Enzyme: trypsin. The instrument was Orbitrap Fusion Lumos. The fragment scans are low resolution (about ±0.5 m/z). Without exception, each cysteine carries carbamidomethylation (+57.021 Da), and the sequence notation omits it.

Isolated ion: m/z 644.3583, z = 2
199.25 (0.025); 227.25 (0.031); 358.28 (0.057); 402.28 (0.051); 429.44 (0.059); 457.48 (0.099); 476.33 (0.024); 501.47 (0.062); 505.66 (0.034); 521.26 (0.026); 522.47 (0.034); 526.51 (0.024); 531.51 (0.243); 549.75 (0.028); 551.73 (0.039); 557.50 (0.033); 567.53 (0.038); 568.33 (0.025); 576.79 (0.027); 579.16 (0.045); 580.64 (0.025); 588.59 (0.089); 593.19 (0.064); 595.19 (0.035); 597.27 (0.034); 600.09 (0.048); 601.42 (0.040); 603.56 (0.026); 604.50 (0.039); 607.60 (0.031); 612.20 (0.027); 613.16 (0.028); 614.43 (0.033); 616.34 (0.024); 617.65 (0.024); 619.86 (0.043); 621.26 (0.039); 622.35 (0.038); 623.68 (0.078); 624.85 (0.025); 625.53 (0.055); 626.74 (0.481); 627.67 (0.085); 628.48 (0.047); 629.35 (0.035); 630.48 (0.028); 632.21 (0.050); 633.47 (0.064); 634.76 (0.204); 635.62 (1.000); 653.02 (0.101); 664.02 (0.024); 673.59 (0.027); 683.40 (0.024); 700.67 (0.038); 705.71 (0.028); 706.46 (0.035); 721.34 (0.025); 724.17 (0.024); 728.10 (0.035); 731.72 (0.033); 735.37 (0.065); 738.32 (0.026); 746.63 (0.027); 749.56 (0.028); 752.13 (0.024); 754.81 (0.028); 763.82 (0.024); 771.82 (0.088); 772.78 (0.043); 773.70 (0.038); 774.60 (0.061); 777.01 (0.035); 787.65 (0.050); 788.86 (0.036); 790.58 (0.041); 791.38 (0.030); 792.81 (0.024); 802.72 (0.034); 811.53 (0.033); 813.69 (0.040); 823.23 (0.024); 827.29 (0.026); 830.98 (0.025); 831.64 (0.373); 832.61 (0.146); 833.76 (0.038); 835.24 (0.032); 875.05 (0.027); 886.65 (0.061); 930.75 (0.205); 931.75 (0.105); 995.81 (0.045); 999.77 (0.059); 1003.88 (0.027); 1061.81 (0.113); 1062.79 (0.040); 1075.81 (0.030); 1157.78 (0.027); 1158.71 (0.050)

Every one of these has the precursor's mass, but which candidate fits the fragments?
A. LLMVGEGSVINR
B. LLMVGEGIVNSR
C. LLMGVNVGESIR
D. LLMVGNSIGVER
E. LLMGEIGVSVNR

A fits best.

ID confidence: confident, 99%
Assigned peaks: a4 = 429.44, b4 = 457.48, y4 = 501.47, y10 2+ = 531.51, y5 = 588.59, b6-H2O = 625.53, precursor-H2O 2+ = 635.62, y7 = 774.60, b8 = 787.65, y8-H2O = 813.69, y8 = 831.64, y8 M+1 = 832.61, b9 = 886.65, y9 = 930.75, y9 M+1 = 931.75, b10 = 999.77, y10 = 1061.81, y10 M+1 = 1062.79, y11-NH3 = 1157.78